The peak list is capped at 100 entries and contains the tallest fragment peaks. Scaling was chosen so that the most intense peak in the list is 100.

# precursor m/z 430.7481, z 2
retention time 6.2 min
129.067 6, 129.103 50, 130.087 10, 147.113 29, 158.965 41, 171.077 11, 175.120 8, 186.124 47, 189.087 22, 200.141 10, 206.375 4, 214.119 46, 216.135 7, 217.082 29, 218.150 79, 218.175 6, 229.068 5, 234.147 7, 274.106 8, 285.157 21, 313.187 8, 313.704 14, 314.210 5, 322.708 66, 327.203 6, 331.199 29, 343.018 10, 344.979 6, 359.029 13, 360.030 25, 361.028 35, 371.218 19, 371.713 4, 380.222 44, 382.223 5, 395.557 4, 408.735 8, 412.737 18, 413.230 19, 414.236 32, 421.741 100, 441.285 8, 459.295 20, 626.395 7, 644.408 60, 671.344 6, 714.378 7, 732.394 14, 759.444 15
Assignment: TDGKKPSK
Estimated confidence: very strong
Chemical formula: C36H65N11O13
Precursor mass error: +6.2 ppm
Protein match: HTH cro/C1-type domain-containing protein (MMP1275, Q6LXS3)
Protein positions: 119-126
Organism: Methanococcus maripaludis
Residues the ladder does not order: none
Peaks accounted for: [(421.74, "precursor-H2O++"), (322.71, "y6++"), (644.41, "y6+"), (129.10, "y1-H2O+"), (186.12, "internal-GK"), (380.22, "y7++"), (217.08, "b2+"), (331.20, "y3+"), (147.11, "y1+"), (189.09, "a2+"), (459.30, "y4+"), (371.22, "y7-H2O++"), (759.44, "y7+"), (313.70, "y6-H2O++"), (130.09, "y1-NH3+"), (274.11, "b3+"), (441.29, "y4-H2O+"), (313.19, "y3-H2O+"), (626.40, "y6-H2O+"), (714.38, "b7+"), (216.14, "y2-H2O+"), (234.15, "y2+"), (371.71, "y7-NH3++")]

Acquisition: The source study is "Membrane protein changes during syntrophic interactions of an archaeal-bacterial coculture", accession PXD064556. Species in the dataset: Nitratidesulfovibrio vulgaris str. Hildenborough and Methanococcus maripaludis S2. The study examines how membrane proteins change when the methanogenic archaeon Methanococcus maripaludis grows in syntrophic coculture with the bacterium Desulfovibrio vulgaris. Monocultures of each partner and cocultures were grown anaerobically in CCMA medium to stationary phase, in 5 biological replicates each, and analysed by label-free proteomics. The sample: treatment: monoculture; material: whole cells; medium: CCMA medium, anaerobic, 37 °C; time: stationary phase. Cleavage enzyme: trypsin. Acquired on Orbitrap Exploris 480 with HCD.